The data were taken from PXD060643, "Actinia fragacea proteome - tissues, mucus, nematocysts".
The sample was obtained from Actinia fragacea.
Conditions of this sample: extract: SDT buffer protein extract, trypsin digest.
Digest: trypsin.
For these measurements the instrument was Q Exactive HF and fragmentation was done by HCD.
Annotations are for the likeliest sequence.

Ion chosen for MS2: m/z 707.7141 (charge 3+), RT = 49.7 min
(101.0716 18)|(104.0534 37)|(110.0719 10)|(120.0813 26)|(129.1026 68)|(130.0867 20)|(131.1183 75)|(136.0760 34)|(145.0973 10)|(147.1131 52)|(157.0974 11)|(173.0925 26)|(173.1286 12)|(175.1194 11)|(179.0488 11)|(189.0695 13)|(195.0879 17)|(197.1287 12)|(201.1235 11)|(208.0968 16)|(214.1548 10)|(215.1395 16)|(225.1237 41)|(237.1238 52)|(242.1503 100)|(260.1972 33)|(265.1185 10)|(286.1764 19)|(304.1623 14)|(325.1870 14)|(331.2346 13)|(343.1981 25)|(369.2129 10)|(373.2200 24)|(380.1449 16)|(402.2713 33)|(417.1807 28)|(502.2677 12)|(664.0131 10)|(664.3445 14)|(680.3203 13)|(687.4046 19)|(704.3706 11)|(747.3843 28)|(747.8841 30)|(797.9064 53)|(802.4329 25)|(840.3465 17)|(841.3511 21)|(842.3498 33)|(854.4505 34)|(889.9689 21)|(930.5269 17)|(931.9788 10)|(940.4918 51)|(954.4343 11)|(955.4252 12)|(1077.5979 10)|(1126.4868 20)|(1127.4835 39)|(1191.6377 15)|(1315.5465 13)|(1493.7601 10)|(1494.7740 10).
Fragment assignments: [(101.0716, "imm(Q)"), (120.0813, "imm(F)"), (129.1026, "y1-H2O"), (130.0867, "y1-NH3"), (145.0973, "internal TA-CO"), (147.1131, "y1"), (173.0925, "internal TA"), (197.1287, "internal LT-H2O"), (214.1548, "a2"), (215.1395, "internal LT"), (225.1237, "b2-NH3"), (242.1503, "b2"), (260.1972, "y2"), (286.1764, "internal TAL"), (325.1870, "b3-H2O"), (331.2346, "y3"), (343.1981, "b3"), (402.2713, "y4"), (687.4046, "y7"), (747.3843, "y14(2+)"), (747.8841, "y14(2+) isotope"), (797.9064, "y15(2+)"), (802.4329, "b8"), (854.4505, "y16(2+)"), (889.9689, "y17(2+)"), (930.5269, "y9"), (931.9788, "y18-NH3(2+)"), (940.4918, "y18(2+)"), (1077.5979, "y10"), (1191.6377, "y11"), (1493.7601, "y14"), (1494.7740, "y14 isotope")]
Leading candidate: LQTALTSSQNFKDGLDAAIK [99%]
Monoisotopic mass: 2120.1113 Da
Mass error: +4.3 ppm
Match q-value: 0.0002
Order not fixed by the main ion series: L1-Q2, K12-D13, G14-D16